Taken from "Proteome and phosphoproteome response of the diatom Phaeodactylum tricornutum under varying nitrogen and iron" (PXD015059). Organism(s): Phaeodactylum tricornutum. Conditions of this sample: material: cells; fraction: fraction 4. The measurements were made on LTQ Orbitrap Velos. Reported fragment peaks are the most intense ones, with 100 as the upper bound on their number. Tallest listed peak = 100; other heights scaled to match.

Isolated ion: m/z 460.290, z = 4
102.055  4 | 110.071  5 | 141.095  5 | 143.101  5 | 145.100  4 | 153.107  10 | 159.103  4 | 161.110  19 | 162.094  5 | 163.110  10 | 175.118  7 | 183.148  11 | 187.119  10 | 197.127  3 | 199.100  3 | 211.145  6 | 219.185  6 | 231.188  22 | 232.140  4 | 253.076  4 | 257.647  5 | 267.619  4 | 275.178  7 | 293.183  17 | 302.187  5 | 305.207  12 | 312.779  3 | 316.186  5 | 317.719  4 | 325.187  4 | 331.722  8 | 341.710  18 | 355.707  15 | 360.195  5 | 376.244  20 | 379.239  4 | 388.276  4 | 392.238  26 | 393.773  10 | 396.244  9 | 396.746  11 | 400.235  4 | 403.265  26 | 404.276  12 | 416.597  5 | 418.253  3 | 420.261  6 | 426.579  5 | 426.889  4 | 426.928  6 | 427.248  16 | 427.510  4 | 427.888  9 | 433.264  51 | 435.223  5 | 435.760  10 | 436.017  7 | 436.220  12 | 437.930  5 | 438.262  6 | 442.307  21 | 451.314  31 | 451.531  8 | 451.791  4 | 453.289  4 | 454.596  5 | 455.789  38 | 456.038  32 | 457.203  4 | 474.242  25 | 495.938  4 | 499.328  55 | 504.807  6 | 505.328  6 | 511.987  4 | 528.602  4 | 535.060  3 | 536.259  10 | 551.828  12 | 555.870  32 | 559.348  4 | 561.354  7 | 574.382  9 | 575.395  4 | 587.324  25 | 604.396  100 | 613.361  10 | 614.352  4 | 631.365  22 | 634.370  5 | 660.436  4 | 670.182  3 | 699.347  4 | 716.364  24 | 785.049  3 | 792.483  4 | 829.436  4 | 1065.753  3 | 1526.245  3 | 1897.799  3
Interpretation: [iTRAQ8plex]-AGPTPLNK[iTRAQ8plex]K[iTRAQ8plex] (0.99)
Bond coverage: 7 of 8 | Neutral mass: 1837.131 Da | Order not shown by the fragments: P3-T4
Matched peaks: 451.31: y1 +K[iTRAQ8plex], 442.31: y2^2+ +K[iTRAQ8plex], 499.33: y3^2+ +N, 555.87: y4^2+ +L, 604.40: y5^2+ +P, 403.27: y5^3+, 376.24: b1 +[iTRAQ8plex]-A, 433.26: b2 +G, 631.37: b4 +PT, 613.36: b4-H2O, 455.79: precursor-H2O^4+, 456.04: precursor-NH3^4+, 183.15: int(PL-CO), 211.15: int(PL), 325.19: int(PLN), 305.21: tag ion